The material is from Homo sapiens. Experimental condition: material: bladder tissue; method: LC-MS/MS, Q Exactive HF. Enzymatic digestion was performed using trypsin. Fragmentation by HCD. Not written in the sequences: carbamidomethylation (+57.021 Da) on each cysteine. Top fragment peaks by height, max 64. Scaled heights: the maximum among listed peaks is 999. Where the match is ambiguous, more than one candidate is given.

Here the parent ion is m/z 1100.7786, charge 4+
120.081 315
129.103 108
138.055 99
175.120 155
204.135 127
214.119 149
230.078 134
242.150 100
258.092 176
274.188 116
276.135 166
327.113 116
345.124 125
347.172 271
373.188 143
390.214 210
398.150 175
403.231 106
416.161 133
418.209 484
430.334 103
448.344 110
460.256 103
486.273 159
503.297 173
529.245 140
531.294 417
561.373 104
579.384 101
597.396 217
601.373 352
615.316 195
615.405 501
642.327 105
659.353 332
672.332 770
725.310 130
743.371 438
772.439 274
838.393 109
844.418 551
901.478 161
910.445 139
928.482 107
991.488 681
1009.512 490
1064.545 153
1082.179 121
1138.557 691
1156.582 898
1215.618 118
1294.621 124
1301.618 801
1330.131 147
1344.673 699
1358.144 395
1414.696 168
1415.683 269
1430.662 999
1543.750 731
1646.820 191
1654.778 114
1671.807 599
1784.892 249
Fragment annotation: y2 +GK (204.135) | y6 (725.310) | y7 +L (838.393) | y12 (1415.683) | y24^2 (1358.144) | y25^2 +L (1414.696) | b2 +DN (230.078) | b8 (910.445) | b9 +V (1009.512) | b10 +F (1156.582) | y1-H2O (129.103) | b10-H2O (1138.557) | internal ALG (242.150) | internal PCS-H2O (327.113) | internal PCS (345.124) | internal PCSA (416.161) | internal PCSAL (529.245) | immonium F (120.081)
Interpretation: DNVPFHSLVFPCSALGAEDNYTLVSHLIATEYLNYEDGK as its M+1 isotope, probability 0.90
Molecular formula: C198H292N48O64S
Matched intensity: 26%
Source protein: Methionine--tRNA ligase, cytoplasmic (MARS1, P56192)
Species: Homo sapiens
Neutral mass: 4399.085 Da (M+1 peak)
Probably mixed in: AGFAALQLEYFFTAGPDEVR, charge 2, m/z 1101.55; its peaks: y1 (175.120) | y2 (274.188) | b3 (276.135) | b4 (347.172) | y3 (403.231) | b5 (418.209) | b6 (531.294) | y5 (615.316) | b7 (659.353) | y6 (672.332) | y7 (743.371) | b8 (772.439) | y8 (844.418) | b9 (901.478) | y9 (991.488) | b10 (1064.545) | y11 (1301.618) | y12 (1430.662) | y13 (1543.750) | y14 (1671.807) | y15 (1784.892)